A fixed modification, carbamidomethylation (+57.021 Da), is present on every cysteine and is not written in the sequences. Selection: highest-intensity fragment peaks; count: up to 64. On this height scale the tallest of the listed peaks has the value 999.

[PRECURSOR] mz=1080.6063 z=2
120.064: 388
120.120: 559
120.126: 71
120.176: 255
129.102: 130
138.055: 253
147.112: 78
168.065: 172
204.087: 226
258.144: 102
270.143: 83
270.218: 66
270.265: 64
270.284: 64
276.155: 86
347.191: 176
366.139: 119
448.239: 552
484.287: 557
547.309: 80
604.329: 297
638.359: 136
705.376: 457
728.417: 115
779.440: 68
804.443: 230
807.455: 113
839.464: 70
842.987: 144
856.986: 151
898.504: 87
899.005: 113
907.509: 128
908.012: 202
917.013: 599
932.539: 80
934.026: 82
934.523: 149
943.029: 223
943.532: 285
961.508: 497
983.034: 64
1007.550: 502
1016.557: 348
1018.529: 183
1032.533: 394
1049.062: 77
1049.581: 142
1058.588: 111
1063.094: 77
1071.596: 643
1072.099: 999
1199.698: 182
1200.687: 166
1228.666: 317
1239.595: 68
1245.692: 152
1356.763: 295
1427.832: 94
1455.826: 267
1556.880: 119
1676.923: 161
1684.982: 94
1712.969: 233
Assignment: VLDRPGPPEGPLKVTGVTAEK
Posterior probability: 0.99
Modified residues: none; Error: +1.4 ppm; Source protein: Titin (TTN, Q8WZ42); Protein positions: 25725-25745; Protein's organism: Homo sapiens; Measured neutral mass: 2159.198 Da; Order not fixed by the main ion series: V1-D3, P5-G6, P7-E9, P11-L12
Ion assignments: y1-H2O+ at 129.102, y1+ at 147.112, y2-H2O+ at 258.144, y2+ at 276.155, y3+ at 347.191, y4+ at 448.239, b4+ at 484.287, y5+ at 547.309, y6+ at 604.329, b6+ at 638.359, y7+ at 705.376, b14++ at 728.417, y8+ at 804.443, b16++ at 807.455, b17++ at 856.986, b18-H2O++ at 898.504, b18-NH3++ at 899.005, b18++ at 907.509, y18-H2O++ at 908.012, y18++ at 917.013, y9+ at 932.539, b19-H2O++ at 934.026, b19-NH3++ at 934.523, b19++ at 943.029, b19++ isotope at 943.532, b9+ at 961.508, b20++ at 1007.550, b10+ at 1018.529, parent-H2O++ at 1071.596, parent-NH3++ at 1072.099, y12+ at 1199.698, b12+ at 1228.666, b13+ at 1356.763, a14+ at 1427.832, b14+ at 1455.826, b15+ at 1556.880, y17+ at 1676.923, a17+ at 1684.982, b17+ at 1712.969

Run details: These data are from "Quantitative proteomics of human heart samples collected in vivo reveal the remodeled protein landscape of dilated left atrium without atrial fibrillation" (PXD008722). Material from Homo sapiens was analysed. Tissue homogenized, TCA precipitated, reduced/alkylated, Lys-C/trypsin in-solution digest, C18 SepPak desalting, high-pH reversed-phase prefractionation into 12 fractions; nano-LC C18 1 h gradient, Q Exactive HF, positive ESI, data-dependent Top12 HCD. The sample: material: right atrium biopsy; clinical group: mitral valve regurgitation; fraction: 9. The peptides come from proteins digested with trypsin. Fragmentation: HCD.